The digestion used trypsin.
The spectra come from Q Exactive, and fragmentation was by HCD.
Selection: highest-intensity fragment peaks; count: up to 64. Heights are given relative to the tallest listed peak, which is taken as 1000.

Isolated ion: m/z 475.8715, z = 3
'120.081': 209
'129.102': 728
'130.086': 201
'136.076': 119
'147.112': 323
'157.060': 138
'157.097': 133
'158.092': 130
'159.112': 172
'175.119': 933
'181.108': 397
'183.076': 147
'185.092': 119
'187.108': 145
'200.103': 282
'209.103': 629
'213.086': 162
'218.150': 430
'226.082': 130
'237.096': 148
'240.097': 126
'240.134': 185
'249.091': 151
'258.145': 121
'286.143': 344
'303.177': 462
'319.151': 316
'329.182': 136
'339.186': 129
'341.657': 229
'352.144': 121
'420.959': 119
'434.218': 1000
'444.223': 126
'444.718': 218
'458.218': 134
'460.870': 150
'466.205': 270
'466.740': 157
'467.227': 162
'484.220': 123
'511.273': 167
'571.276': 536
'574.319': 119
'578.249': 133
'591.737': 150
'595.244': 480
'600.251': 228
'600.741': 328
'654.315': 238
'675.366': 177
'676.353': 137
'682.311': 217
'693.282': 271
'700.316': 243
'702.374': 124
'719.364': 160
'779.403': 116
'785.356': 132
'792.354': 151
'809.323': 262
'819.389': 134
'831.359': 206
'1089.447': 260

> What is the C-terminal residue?
Arginine (R).

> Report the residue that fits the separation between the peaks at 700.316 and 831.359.
The two peaks differ by 131.043; this matches methionine (M), residue mass 131.040.

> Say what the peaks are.
y1-NH3 at 158.09; y1 at 175.12; a2 at 181.11; int AQ at 200.10; b2 at 209.10; y4++ at 286.14; y2 at 303.18; b3-H2O at 319.15; y5-H2O++ at 341.66; y3 at 434.22; b4 at 466.21; y4 at 571.28; b5 at 595.24; y9-H2O++ at 600.25; y9-NH3++ at 600.74; y5-H2O at 682.31; y5 at 700.32; y6 at 831.36; y8 at 1089.45

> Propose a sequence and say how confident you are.
HAQEEMT[Formyl]HMQR
Est. probability: 90%

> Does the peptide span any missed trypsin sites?
The peptide contains none.

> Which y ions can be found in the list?
y1, y2, y3, y4, y5, y6 and y8.